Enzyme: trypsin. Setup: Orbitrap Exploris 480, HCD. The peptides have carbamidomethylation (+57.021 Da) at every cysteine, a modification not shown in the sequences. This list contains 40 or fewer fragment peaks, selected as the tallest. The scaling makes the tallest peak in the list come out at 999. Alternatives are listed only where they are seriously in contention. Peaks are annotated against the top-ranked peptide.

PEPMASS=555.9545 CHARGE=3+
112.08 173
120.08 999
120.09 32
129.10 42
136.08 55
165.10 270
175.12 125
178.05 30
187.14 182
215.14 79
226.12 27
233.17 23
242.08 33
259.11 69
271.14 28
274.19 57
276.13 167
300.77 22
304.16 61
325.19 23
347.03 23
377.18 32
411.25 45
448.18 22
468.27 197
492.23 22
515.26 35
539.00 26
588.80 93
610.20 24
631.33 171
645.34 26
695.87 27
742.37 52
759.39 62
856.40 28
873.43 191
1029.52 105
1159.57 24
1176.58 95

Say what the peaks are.
175.12 [y1 +R]; 274.19 [y2 +V]; 411.25 [y3 +H]; 468.27 [y4 +G]; 631.33 [y5 +Y]; 759.39 [y6 +Q]; 873.43 [y7 +N]; 1029.52 [y8 +K(fo)]; 515.26 [y8 2+]; 1176.58 [y9 +F]; 588.80 [y9 2+]; 645.34 [y10 2+ +L]; 695.87 [y11 2+ +T]; 276.13 [b2 +FQ]; 377.18 [b3 +T]; 742.37 [y6-NH3]; 856.40 [y7-NH3]; 1159.57 [y9-NH3]; 259.11 [b2-NH3]; 187.14 [int(TL-CO)]; 215.14 [int(TL)]; 271.14 [int(K(fo)N)]; 304.16 [int(FK(fo))]; 120.08 [F immonium]; 136.08 [Y immonium]

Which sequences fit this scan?
FQTLFK(fo)NQYGHVR (90%)

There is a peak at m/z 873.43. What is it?
Ion y7 is the peak at m/z 873.43: the last 7 residues (NQYGHVR), charge 1+.

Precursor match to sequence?
The error is -0.4 ppm, given a calculated m/z of 555.9547.

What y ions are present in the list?
y1, y2, y3, y4, y5, y6, y7, y8, y9, y10 and y11.